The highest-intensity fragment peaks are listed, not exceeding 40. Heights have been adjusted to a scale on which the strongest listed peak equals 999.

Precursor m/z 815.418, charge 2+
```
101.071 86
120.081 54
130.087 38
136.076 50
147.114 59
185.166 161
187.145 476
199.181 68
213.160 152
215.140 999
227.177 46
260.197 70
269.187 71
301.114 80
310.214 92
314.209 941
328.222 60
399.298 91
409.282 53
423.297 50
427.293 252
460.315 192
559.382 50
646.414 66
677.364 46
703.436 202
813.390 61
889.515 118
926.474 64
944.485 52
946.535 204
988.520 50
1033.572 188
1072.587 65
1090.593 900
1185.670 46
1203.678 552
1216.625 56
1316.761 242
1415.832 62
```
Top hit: DGQIDIDGWIEQLK (strong, 90%)
PTMs: none; Formula: C72H112N18O25; Monoisotopic mass: 1628.8046 Da; Share of listed intensity explained: 6%; Backbone bonds with an ion: 5 of 13; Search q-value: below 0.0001; Organism: Saccharomyces cerevisiae; Measured neutral mass: 1628.821 Da
Explained peaks: 147.11 [y1] | 260.20 [y2] | 988.52 [y8] | 1216.63 [y10] | 301.11 [b3] | 130.09 [y1-NH3] | 101.07 [immonium Q]
Looks chimeric with: TLVILGSGWGSVSLLK [z=2] - 215.14 [b2] | 314.21 [b3] | 427.29 [b4] | 460.32 [y4] | 559.38 [y5] | 646.41 [y6] | 703.44 [y7] | 889.52 [y8] | 946.54 [y9] | 1033.57 [y10] | 1090.59 [y11] | 1203.68 [y12] | 1316.76 [y13] | 1415.83 [y14]

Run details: Origin (species): Saccharomyces cerevisiae. Sample details: material: mitochondria; genotype: wild type; method: Orbitrap Exploris 480, DDA positive mode. Proteins were subjected to digestion with trypsin. The experiment used HCD for fragmentation.